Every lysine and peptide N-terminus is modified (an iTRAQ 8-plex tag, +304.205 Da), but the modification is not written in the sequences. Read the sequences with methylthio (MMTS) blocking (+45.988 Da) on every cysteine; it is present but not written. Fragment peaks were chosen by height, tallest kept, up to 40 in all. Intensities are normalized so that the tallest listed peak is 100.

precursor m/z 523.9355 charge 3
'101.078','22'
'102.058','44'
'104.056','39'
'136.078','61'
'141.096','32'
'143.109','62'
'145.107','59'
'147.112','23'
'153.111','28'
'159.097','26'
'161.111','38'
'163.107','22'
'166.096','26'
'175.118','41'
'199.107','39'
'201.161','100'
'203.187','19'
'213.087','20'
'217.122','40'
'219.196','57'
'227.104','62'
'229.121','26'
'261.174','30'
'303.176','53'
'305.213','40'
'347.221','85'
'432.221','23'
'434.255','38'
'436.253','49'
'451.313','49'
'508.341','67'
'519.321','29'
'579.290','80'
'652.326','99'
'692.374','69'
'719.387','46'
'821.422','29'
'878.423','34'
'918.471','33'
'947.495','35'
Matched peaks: 175.118 y_1, 303.176 y_2, 432.221 y_3, 579.290 y_4, 692.374 y_5, 821.422 y_6, 918.471 y_7, 436.253 b_1, 652.326 b_3, 878.423 b_5, 305.213 intact tag
Top candidate: MTDPEIFEQR, probability 99%
Chemical formula: C61[13C]7H108N17[15N]O22S; Calculated mass: 1568.7811 Da; Precursor mass error: +2.2 ppm; Explained intensity: 31%

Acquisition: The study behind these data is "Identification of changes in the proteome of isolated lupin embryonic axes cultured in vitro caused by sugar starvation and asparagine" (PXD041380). Species listed for the study: Lupinus albus and Lupinus mutabilis. The sample: material: embryonic axes; time: 96 h in vitro culture; medium: Heller medium. Cleavage enzyme: trypsin. Instrument: Q Exactive.